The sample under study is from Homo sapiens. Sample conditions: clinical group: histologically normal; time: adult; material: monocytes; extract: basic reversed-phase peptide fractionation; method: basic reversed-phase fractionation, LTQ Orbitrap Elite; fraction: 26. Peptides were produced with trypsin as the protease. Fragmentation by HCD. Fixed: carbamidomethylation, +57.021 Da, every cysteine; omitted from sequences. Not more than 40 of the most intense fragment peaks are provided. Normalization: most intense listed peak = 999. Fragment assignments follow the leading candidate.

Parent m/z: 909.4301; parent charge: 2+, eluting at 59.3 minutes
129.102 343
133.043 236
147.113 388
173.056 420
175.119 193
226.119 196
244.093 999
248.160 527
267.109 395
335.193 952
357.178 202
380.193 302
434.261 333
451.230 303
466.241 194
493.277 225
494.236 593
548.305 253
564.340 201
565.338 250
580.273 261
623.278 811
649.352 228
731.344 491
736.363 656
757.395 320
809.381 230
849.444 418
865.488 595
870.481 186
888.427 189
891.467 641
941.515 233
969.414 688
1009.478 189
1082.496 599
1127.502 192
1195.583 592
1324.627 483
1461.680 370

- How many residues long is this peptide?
  15 residues.

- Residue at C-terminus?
  That is lysine (K).

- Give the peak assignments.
  147.113 is y1, 248.160 is y2, 335.193 is y3, 434.261 is y4, 548.305 is y5, 649.352 is y6, 809.381 is y7, 969.414 is y8, 1082.496 is y9, 1195.583 is y10, 1324.627 is y11, 1461.680 is y12, 731.344 is y12^2, 173.056 is b1, 244.093 is b2, 357.178 is b3, 494.236 is b4, 623.278 is b5, 736.363 is b6, 849.444 is b7, 1009.478 is b8, 129.102 is y1-H2O, 466.241 is a4, 267.109 is int. HE, 380.193 is int. LHE, 451.230 is int. ALHE, 493.277 is int. LHEL, 133.043 is imm. C(cam)

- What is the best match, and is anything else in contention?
  (+43.01)-EALHELLCCTNVSTK
Confidence in the match: 99%

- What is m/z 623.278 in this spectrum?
  m/z 623.278 represents b5, namely the first 5 residues (EALHE), charge 1+.

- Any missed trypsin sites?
  Zero missed sites.

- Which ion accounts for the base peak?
  The peak at m/z 244.093 comes from b2, that is, the first 2 residues (EA), charge 1+.

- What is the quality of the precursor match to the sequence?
  By calculation the m/z is 909.4297, which means an error of +0.5 ppm.